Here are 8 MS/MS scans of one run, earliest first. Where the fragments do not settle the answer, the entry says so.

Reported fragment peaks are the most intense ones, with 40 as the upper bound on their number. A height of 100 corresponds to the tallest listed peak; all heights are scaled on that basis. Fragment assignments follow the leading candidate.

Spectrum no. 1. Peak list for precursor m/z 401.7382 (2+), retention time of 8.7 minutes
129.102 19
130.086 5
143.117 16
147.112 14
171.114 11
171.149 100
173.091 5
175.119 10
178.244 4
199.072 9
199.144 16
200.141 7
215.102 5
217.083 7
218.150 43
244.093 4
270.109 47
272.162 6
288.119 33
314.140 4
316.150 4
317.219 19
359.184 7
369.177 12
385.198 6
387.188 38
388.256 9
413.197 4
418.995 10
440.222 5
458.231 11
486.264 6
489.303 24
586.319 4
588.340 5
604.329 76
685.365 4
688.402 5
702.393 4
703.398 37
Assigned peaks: 129.102 y1-H2O; 130.086 y1-NH3; 143.117 internal-AV-CO; 147.112 y1; 171.114 internal-AV; 171.149 a2; 173.091 internal-TA; 199.072 internal-DT-H2O; 199.144 b2; 200.141 y2-H2O; 215.102 internal-VD; 217.083 internal-DT; 218.150 y2; 270.109 internal-DTA-H2O; 272.162 internal-TAV; 288.119 internal-DTA; 316.150 internal-VDT; 317.219 y3; 387.188 internal-VDTA; 388.256 y4; 489.303 y5; 586.319 y6-H2O; 604.329 y6; 703.398 y7
Candidates:
- VVDTAVAK - almost certain, 99%
Mods: none
Chemical formula: C35H63N9O12
Theoretical neutral mass: 801.4596 Da
Precursor mass error: +2.8 ppm
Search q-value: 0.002
Residues the ladder does not order: none

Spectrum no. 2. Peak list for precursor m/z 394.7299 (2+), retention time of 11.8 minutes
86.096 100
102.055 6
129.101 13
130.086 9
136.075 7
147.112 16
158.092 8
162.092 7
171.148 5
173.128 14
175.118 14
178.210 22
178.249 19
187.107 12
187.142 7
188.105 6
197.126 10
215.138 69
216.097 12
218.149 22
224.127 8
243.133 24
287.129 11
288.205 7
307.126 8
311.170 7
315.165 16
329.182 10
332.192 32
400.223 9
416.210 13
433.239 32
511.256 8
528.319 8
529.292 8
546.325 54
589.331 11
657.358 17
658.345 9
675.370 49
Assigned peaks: 86.096 immonium L/I; 102.055 immonium E; 129.101 y1-H2O; 130.086 y1-NH3; 147.112 y1; 215.138 a2; 216.097 internal-TN; 218.149 y2; 243.133 b2; 315.165 y3-NH3; 329.182 y6-H2O^2+; 332.192 y3; 416.210 y4-NH3; 433.239 y4; 529.292 y5-NH3; 546.325 y5; 657.358 y6-H2O; 658.345 y6-NH3; 675.370 y6
Candidates:
- IELTNAK - almost certain, 98%
Mods: none
Chemical formula: C34H61N9O12
Theoretical neutral mass: 787.4440 Da
Precursor mass error: +1.6 ppm
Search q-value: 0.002
Residues the ladder does not order: none

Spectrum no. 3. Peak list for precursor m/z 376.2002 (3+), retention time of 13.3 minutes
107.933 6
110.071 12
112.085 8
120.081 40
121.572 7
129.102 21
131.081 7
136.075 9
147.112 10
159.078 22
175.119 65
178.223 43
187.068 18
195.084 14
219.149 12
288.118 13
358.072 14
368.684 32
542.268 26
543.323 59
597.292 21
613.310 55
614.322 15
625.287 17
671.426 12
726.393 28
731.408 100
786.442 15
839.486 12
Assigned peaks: 110.071 immonium H; 131.081 a2; 159.078 b2; 175.119 y1; 288.118 b3; 542.268 y4; 613.310 y5; 726.393 y6; 839.486 y7
Candidates:
- TGELLAETHR - highly likely, 95%
Mods: none
Chemical formula: C47H79N15O17
Theoretical neutral mass: 1125.5778 Da
Precursor mass error: +0.8 ppm
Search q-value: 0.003
Residues the ladder does not order: T1-G2, E7-H9

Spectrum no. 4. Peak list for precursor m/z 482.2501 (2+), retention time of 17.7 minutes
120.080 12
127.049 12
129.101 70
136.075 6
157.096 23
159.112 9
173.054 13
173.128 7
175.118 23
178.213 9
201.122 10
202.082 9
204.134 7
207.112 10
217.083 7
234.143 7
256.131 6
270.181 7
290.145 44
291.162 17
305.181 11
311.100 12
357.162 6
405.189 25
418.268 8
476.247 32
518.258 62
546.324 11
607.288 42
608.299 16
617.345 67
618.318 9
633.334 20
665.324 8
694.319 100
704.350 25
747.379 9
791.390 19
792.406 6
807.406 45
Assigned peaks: 129.101 a2; 157.096 b2; 173.128 internal-LS-CO; 201.122 internal-LS; 202.082 internal-NS; 204.134 y2; 270.181 b3; 476.247 y5; 607.288 y6; 694.319 y7; 807.406 y8
Candidates:
- GVLSMANSGK - highly likely, 95%
Mods: none
Chemical formula: C39H70N12O14S
Theoretical neutral mass: 962.4855 Da
Precursor mass error: +0.1 ppm
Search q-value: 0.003
Residues the ladder does not order: G1-V2, A6-S8, G9-K10

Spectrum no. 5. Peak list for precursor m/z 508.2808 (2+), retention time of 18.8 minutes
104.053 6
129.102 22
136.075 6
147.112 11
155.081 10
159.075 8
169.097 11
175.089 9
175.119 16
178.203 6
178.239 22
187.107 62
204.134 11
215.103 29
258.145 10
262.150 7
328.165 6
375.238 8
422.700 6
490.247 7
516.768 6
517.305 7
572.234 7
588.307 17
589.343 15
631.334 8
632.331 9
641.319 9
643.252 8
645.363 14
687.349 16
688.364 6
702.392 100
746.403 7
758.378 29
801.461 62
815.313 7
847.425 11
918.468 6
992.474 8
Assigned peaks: 175.119 y1; 187.107 a2; 215.103 b2; 262.150 y2; 328.165 internal-VGGN; 375.238 y3; 641.319 b7; 645.363 y6; 702.392 y7; 801.461 y8
Candidates:
- DVVGGNVISR - highly likely, 95%
Mods: none
Chemical formula: C42H74N14O15
Theoretical neutral mass: 1014.5458 Da
Precursor mass error: +1.2 ppm
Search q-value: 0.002
Residues the ladder does not order: D1-V2, G5-V7

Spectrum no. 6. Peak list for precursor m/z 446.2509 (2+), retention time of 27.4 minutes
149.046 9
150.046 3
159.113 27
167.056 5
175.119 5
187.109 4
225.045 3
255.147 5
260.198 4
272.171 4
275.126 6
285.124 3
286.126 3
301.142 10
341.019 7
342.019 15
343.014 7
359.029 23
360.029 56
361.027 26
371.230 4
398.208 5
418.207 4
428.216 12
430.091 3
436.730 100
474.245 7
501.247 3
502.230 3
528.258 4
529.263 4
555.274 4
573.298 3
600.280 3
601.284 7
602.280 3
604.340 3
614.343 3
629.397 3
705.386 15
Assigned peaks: 159.113 a2; 187.109 b2; 260.198 y2; 428.216 b5-H2O; 604.340 y5; 705.386 y6
Candidates:
- SVTTGWIK - less likely, 35%

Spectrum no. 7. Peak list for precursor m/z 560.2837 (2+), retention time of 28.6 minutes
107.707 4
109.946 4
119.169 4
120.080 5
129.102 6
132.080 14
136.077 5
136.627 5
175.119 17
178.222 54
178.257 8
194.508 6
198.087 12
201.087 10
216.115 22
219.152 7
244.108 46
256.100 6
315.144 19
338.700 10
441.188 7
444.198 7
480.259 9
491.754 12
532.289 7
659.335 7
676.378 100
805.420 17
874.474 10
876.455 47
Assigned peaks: 136.077 immonium Y; 175.119 y1; 201.087 internal-AE; 216.115 a2; 244.108 b2; 315.144 b3; 480.259 y4; 676.378 y6; 805.420 y7; 876.455 y8
Candidates:
- GWAEPVYAAR - highly likely, 95%
Mods: none
Chemical formula: C52H74N14O14
Theoretical neutral mass: 1118.5509 Da
Precursor mass error: +1.7 ppm
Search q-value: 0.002
Residues the ladder does not order: G1-W2, P5-V6, Y7-A9

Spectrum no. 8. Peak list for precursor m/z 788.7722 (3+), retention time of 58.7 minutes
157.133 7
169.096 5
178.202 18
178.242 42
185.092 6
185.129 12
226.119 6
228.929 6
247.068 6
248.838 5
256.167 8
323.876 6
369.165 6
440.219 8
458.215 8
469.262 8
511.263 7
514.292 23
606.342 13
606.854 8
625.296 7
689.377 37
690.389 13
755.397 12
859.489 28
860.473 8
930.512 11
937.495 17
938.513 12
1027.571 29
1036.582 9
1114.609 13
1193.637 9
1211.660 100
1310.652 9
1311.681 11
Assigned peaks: 157.133 a2; 185.092 internal-PS; 185.129 b2; 226.119 internal-PAG; 256.167 b3; 514.292 y11^2+; 606.342 y13^2+; 689.377 y7; 755.397 b8; 859.489 y9; 930.512 y10; 937.495 b10-H2O; 1027.571 y11; 1036.582 b11-H2O; 1114.609 y12; 1193.637 y13-H2O; 1211.660 y13
Candidates:
- IAALEAADVTVVPSPAGIGAAMLAR - highly likely, 90%
Mods: none
Chemical formula: C104H178N28O32S
Theoretical neutral mass: 2363.2883 Da
Precursor mass error: +2.7 ppm
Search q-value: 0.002
Residues the ladder does not order: I1-A2, L4-D8, V9-V12, G17-I18, G19-R25

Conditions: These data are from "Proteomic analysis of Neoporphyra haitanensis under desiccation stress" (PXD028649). Derived from Pyropia haitanensis. The study asks how the intertidal red alga Neoporphyra haitanensis responds at the protein level to desiccation and rehydration cycling. Thalli were air-dried to set relative water contents and then rehydrated. These runs compare fully hydrated thalli with thalli dried to 5% relative water content, using label-free proteomics. Sample conditions: material: thalli; treatment: desiccation to 5% relative water content. Protease: trypsin. MS instrument: Orbitrap Fusion Lumos | fragmentation: HCD.